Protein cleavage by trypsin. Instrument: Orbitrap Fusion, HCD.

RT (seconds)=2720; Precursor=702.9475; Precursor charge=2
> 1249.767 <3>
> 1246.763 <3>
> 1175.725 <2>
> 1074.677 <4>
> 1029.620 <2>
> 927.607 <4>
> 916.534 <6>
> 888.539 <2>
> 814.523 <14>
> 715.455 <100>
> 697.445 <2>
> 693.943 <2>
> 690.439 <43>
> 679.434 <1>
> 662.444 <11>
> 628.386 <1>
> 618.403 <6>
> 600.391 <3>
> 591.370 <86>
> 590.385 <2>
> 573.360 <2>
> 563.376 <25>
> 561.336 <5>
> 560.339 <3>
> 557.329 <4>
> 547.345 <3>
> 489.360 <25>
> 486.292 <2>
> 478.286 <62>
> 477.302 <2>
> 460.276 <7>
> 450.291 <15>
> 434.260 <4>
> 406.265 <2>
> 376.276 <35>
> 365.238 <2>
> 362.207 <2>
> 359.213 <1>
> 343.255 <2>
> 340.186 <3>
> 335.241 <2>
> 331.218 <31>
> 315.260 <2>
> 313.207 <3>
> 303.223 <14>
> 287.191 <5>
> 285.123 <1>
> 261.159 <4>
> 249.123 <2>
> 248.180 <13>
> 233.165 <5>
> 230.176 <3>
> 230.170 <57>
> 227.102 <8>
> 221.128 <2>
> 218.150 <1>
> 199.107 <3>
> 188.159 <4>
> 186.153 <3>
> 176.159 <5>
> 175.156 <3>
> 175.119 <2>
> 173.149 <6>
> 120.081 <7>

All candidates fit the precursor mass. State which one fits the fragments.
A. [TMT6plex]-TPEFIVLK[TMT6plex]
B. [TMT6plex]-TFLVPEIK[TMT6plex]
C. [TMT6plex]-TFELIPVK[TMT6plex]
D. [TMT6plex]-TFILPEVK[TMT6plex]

The answer is [TMT6plex]-TFLVPEIK[TMT6plex], option B. b and y ions with a match: 6 for A, 13 for B, 6 for C and 8 for D.

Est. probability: 99%
Explained peaks: y1 376.276 | y2 489.360 | y3 618.403 | y4 715.455 | y5 814.523 | y6 927.607 | y7 1074.677 | b1 331.218 | b2 478.286 | b3 591.370 | b4 690.439 | b6 916.534 | b7 1029.620 | y3-H2O 600.391 | y4-H2O 697.445 | b2-H2O 460.276 | b3-H2O 573.360 | a1 303.223 | a2 450.291 | a3 563.376 | a4 662.444 | a6 888.539 | p-H2O^2+ 693.943 | int. PE-CO 199.107 | int. PE 227.102 | int. FL-CO 233.165 | int. FL 261.159 | int. PEI 340.186 | immonium F 120.081 | whole tag 230.170